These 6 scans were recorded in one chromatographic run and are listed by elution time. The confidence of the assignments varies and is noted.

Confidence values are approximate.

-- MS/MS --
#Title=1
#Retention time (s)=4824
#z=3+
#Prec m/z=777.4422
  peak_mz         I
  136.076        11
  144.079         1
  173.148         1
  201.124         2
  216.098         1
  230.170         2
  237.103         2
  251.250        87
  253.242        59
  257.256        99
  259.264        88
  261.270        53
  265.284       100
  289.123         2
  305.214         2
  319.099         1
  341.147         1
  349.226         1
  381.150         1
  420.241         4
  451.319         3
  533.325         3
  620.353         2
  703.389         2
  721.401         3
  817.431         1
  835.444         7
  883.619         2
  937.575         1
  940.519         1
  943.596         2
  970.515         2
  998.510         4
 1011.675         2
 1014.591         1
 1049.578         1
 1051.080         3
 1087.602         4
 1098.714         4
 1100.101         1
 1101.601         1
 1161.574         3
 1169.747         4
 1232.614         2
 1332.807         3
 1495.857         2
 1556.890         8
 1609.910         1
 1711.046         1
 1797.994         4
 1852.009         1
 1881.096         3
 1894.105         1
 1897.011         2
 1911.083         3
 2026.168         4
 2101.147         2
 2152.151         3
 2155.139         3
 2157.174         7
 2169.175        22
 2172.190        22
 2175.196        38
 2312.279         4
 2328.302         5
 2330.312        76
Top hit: (tmtpro)-DISTNYYASQK(tmtpro)K(tmtpro) (90%)
Species: Cricetulus griseus
Observed mass: 2329.305 Da
Annotated peaks: 136.076 [immonium Y], 305.214 [whole tag], 420.241 [b1], 451.319 [y1], 533.325 [b2], 620.353 [b3], 703.389 [b4-H2O], 721.401 [b4], 817.431 [b5-H2O], 835.444 [b5], 883.619 [y2], 970.515 [a6], 998.510 [b6], 1011.675 [y3], 1098.714 [y4], 1161.574 [b7], 1169.747 [y5], 1232.614 [b8], 1332.807 [y6], 1495.857 [y7], 1609.910 [y8], 1797.994 [y10], 1911.083 [y11], 2330.312 [parent]

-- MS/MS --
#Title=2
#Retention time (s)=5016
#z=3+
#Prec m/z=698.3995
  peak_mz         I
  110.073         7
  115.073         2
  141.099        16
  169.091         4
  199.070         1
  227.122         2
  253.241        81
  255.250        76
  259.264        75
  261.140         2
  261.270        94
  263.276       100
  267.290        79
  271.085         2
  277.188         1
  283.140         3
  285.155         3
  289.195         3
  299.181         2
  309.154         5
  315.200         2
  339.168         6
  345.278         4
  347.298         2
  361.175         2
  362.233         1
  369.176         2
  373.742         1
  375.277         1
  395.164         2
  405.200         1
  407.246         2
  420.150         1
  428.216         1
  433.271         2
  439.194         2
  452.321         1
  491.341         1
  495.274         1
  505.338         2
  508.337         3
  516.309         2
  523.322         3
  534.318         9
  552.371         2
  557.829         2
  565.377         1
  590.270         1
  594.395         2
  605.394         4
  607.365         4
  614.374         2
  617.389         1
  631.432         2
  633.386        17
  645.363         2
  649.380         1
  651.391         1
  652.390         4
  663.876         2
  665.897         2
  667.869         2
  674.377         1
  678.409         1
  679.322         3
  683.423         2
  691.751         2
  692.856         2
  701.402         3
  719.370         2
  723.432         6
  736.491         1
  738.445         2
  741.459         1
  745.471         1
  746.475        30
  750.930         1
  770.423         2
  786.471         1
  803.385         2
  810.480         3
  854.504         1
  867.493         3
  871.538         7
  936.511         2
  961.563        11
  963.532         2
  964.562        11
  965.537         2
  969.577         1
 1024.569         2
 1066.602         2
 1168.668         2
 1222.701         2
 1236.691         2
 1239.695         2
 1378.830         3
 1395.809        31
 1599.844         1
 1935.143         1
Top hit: (tmtpro)-GATVLPANTPGSAGSGK(tmtpro) (90%)
Observed mass: 2092.177 Da
Annotated peaks: 362.233 [b1], 433.271 [b2], 508.337 [y2], 516.309 [b3-H2O], 534.318 [b3], 605.394 [a4], 633.386 [b4], 652.390 [y4], 723.432 [y5], 746.475 [b5], 867.493 [y7]

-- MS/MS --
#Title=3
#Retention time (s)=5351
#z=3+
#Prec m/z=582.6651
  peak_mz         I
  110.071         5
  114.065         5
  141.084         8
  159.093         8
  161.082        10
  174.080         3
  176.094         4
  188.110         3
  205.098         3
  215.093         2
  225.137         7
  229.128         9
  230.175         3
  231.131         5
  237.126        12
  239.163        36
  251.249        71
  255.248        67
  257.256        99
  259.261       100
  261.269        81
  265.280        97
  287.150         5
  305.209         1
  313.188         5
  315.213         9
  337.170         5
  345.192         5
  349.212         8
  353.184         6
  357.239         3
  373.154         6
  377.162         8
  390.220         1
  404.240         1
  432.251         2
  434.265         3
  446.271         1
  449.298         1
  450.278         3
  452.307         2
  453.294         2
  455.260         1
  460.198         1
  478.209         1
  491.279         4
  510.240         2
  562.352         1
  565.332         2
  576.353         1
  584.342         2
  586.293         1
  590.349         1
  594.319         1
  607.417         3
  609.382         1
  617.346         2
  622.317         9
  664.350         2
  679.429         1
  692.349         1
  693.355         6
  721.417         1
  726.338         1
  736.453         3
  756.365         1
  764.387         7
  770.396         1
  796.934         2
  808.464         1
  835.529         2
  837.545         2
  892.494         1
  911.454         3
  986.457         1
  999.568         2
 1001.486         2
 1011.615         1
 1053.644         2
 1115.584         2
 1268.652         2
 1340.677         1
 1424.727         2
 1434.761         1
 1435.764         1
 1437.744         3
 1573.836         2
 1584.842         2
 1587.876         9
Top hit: (tmtpro)-EGMAAFVEK(tmtpro)R (90%)
Species: Cricetulus griseus
Observed mass: 1744.973 Da
Annotated peaks: 434.265 [b1], 491.279 [b2], 594.319 [a3], 607.417 [y2], 622.317 [b3], 693.355 [b4], 736.453 [y3], 764.387 [b5], 835.529 [y4], 911.454 [b6], 1053.644 [y6]

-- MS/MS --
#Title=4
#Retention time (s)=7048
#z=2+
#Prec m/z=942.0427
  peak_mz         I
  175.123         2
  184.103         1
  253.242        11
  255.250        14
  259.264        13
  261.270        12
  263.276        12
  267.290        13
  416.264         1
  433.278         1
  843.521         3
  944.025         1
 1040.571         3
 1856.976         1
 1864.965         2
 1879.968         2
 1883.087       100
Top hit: (tmtpro)-QTPVLPPTITDQIR (60%); another sequence or form (40%)
Observed mass: 1882.071 Da
Annotated peaks: 416.264 [y3], 433.278 [b1], 843.521 [b5], 1040.571 [y9], 1883.087 [parent]

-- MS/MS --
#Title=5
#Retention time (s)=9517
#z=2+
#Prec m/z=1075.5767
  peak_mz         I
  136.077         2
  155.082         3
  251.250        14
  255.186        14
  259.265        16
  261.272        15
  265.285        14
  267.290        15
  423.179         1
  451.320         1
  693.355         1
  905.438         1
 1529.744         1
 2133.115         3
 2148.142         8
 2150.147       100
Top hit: (tmtpro)-IC(cam)DVYNSVMDVVK(tmtpro) (60%); another sequence or form (40%)
Observed mass: 2149.139 Da
Annotated peaks: 136.077 [immonium Y], 451.320 [y1], 693.355 [b3], 2150.147 [parent]

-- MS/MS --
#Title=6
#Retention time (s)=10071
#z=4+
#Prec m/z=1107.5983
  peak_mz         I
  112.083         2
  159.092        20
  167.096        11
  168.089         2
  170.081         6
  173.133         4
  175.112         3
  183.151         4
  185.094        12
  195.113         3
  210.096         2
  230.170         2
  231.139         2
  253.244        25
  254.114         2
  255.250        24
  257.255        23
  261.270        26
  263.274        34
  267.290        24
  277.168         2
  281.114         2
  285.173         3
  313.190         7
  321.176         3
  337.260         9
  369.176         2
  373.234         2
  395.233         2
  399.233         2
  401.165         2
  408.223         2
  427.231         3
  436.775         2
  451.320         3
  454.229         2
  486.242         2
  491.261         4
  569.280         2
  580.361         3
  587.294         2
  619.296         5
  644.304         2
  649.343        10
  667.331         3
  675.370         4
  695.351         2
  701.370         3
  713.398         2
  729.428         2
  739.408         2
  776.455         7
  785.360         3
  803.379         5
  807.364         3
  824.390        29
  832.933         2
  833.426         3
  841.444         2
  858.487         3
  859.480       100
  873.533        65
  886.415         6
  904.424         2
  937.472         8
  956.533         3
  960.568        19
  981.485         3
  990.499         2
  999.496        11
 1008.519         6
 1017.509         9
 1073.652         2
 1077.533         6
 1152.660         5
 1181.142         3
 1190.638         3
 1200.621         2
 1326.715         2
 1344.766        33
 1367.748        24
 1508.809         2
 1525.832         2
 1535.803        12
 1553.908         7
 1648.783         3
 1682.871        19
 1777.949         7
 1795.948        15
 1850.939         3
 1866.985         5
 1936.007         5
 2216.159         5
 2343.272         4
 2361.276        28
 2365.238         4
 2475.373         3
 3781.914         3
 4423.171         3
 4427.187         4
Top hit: (tmtpro)-QSEPIPPVNTWEIASLPSTTVTSETLPSSLSPPVEK(tmtpro) (90%)
Observed mass: 4426.364 Da
Annotated peaks: 159.092 [immonium W], 195.113 [PP internal], 408.223 [PPVN internal], 451.320 [y1], 580.361 [y2], 649.343 [b3], 695.351 [PPVNTW internal], 729.428 [y11++], 859.480 [b5], 873.533 [y5], 956.533 [b6], 960.568 [y6], 1073.652 [y7], 1152.660 [b8], 1181.142 [y20++], 1344.766 [y10], 1367.748 [b10], 1535.803 [b11-H2O], 1682.871 [b12], 1777.949 [b13-H2O], 1795.948 [b13], 1866.985 [b14], 1936.007 [b15-H2O], 2343.272 [y20-H2O], 2361.276 [y20]

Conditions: The sample comes from Cricetulus griseus. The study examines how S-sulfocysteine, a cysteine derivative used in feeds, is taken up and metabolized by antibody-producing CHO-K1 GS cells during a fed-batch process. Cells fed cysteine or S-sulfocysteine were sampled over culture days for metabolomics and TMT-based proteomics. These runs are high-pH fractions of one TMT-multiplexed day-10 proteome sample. Sample details: run type: fraction series; strain: CHO-K1 GS; material: cells; extract: tryptic peptides, high pH reversed-phase fraction; fraction: fraction 3. Cleavage enzyme: trypsin. Recorded on timsTOF Pro.